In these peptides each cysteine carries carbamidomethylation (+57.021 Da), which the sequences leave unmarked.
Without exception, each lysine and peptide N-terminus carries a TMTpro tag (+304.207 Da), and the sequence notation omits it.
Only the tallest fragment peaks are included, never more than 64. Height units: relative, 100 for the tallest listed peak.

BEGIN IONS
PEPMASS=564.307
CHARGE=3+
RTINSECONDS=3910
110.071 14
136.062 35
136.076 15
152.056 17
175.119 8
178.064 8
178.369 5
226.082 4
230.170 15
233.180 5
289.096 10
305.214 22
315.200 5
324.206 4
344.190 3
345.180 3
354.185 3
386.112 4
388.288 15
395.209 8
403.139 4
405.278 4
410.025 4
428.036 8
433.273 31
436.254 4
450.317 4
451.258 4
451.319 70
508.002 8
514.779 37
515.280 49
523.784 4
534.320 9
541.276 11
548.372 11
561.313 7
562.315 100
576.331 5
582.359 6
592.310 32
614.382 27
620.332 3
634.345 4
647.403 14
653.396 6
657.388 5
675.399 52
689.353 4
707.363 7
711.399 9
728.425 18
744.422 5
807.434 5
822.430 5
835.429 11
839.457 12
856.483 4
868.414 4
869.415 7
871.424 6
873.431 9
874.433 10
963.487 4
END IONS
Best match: QEICQNYK (high, 99%)
Molecular formula: C61[13C]14H121N15[15N]4O22S
Bond coverage: 7 of 7
Precursor neutral mass: 1689.899 Da
Stretches of unproven order: none
Ion assignments: 451.319 (y1); 614.382 (y2); 728.425 (y3); 856.483 (y4); 433.273 (b1); 562.315 (b2); 675.399 (b3); 835.429 (b4); 963.487 (b5); 711.399 (y3-NH3); 839.457 (y4-NH3); 657.388 (b3-H2O); 405.278 (a1); 534.320 (a2); 647.403 (a3); 807.434 (a4); 289.096 (internal CQ); 403.139 (internal CQN); 136.076 (imm Y); 305.214 (tag ion)

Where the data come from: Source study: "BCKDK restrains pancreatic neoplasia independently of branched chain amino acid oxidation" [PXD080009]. The sample was obtained from Mus musculus. The sample: material: pancreas tissue; extract: phosphopeptide enrichment (Fe-NTA). Digestion enzyme: trypsin. Fragmentation by HCD; spectra measured on Orbitrap Fusion Lumos.